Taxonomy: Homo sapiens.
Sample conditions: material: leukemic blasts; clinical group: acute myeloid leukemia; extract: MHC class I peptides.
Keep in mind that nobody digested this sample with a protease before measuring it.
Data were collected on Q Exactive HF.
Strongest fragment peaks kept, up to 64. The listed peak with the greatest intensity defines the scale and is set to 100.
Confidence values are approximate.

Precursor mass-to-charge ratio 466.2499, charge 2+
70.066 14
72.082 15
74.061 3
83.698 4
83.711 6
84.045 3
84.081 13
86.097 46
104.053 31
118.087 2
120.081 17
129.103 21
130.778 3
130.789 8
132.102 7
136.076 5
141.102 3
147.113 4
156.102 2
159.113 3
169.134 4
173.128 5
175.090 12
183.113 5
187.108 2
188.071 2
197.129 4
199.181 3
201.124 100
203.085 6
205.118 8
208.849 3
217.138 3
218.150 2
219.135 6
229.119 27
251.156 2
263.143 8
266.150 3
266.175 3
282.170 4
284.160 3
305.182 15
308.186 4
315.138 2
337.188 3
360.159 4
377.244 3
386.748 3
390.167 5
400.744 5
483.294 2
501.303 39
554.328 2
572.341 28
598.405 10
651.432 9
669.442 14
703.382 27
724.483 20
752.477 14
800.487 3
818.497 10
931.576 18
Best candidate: DLMAPVSAK
Certainty: 0.99
Formula: C40H70N10O13S; Error: +0.9 ppm; Bond coverage: 6 of 8; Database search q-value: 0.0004; Organism: Homo sapiens
Marked peaks:
| m/z | ion |
|---|---|
| 147.113 | y1 |
| 218.150 | y2 |
| 305.182 | y3 |
| 501.303 | y5 |
| 251.156 | y5(2+) |
| 572.341 | y6 |
| 703.382 | y7 |
| 229.119 | b2 |
| 360.159 | b3 |
| 129.103 | y1-H2O |
| 483.294 | y5-H2O |
| 554.328 | y6-H2O |
| 201.124 | a2 |
| 159.113 | VS-CO internal |
| 169.134 | PV-CO internal |
| 175.090 | MA-CO internal |
| 187.108 | VS internal |
| 197.129 | PV internal |
| 203.085 | MA internal |
| 266.150 | PVS-H2O internal |
| 284.160 | PVS internal |
| 70.066 | P immonium |
| 72.082 | V immonium |
| 84.081 | K-NH3 immonium |
| 86.097 | L/I immonium |
| 104.053 | M immonium |